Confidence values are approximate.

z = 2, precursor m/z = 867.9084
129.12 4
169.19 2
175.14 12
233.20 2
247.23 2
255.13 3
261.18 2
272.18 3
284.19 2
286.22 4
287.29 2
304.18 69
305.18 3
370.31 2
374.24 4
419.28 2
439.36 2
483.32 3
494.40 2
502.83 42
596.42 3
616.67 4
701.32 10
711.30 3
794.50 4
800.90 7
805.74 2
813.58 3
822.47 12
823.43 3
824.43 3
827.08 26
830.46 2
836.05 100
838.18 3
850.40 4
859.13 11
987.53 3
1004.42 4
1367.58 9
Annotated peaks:
304.18	y2
502.83	y7^2
175.14	y1
859.13	precursor-18^2
1004.42	y7
794.50	y12^2
374.24	b3
286.22	y2-18
711.30	y5
987.53	y7-17
419.28	y3
261.18	b2
233.20	a2
First choice: M(ox)LLELDHRYEDER
Confidence: confident, 99%
Modifications: oxidation on M1
Elemental formula: C73H115N21O26S
Calculated monoisotopic mass: 1733.8043 Da
Precursor error: -1.2 ppm
Share of listed intensity explained: 42%
Cleavages seen: 8 of 12
Protein match: DUF4376 domain-containing protein (SPN3US_0161, G5DEQ4)
Residues whose order the peaks leave open: E4-D6, H7-R8, Y9-E10

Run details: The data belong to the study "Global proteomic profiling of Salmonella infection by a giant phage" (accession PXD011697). The biological material was derived from Salmonella phage SPN3US. Experimental condition: material: cells; medium: M9CA medium with glucose. Digestion was done with trypsin. Instrument | Orbitrap Fusion Lumos. Fragments were measured at unit resolution, so match them within 0.5 m/z.